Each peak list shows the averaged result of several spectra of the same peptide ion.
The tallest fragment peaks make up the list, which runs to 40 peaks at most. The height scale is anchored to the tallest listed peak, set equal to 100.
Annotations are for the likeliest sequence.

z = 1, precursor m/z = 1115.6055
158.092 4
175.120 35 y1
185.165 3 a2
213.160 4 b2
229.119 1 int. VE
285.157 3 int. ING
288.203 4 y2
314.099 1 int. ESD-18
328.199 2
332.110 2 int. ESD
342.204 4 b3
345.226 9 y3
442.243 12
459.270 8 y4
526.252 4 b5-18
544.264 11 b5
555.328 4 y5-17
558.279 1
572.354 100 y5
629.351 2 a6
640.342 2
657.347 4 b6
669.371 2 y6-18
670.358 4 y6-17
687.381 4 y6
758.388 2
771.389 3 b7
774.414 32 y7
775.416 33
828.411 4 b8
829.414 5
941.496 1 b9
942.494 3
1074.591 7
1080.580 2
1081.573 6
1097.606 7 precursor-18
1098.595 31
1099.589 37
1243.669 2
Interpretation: LVESDINGLR
Est. probability: 0.99
PTMs: none; Monoisotopic mass: 1114.5982 Da; Matched intensity: 64%

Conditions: Sample from Homo sapiens. Fragmentation type: HCD.